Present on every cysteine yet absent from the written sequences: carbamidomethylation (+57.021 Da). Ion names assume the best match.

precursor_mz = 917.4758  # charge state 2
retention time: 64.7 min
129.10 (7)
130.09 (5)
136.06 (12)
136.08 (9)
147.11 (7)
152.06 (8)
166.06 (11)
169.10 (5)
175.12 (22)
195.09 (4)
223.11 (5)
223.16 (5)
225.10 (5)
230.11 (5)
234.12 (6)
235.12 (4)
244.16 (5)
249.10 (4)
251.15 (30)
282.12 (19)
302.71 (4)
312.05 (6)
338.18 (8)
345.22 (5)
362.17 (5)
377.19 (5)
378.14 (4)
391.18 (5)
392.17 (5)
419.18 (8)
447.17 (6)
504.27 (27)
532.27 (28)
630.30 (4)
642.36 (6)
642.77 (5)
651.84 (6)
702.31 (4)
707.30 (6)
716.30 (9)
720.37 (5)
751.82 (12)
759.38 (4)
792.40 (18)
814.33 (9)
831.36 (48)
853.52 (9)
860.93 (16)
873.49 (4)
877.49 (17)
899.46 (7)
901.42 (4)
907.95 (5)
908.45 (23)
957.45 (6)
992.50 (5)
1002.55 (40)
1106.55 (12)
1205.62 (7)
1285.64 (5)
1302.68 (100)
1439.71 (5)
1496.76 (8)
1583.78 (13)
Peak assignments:
175.12 → y1 +R
345.22 → y3 +AV
877.49 → y7
992.50 → y8 +D
1106.55 → y9 +N
1205.62 → y10 +V
1302.68 → y11 +P
651.84 → y11^2+
1439.71 → y12 +H
720.37 → y12^2+
1496.76 → y13 +G
1583.78 → y14 +S
792.40 → y14^2+
860.93 → y15^2+ +H
251.15 → b2 +IH
338.18 → b3 +S
532.27 → b5 +GH
957.45 → b9
1285.64 → y11-NH3
377.19 → b4-H2O
223.16 → a2
504.27 → a5
908.45 → p-H2O^2+
195.09 → GH internal
225.10 → HS internal
235.12 → HP internal
282.12 → HSG internal
419.18 → HSGH internal
136.08 → immonium Y
Possible identities: {"IHSGHPVNDYIQQAVR": "confident, 99%"}
Mods: none
Molecular formula: C80H124N26O24
Monoisotopic mass: 1832.9282 Da
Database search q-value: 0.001
Protein: Small ribosomal subunit protein uS3 (rps-3, P48152)
Location: 160-175
Taxon: Caenorhabditis elegans
Measured neutral mass: 1832.937 Da
Termini: one end was not made by the enzyme
Stretches of unproven order: Y10-Q13, A14-V15

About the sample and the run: Species listed for the study: Caenorhabditis elegans and Homo sapiens. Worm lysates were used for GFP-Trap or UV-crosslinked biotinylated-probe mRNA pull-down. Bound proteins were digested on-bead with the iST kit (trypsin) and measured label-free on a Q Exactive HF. Protease: trypsin. Spectra from Q Exactive HF, fragmentation method HCD.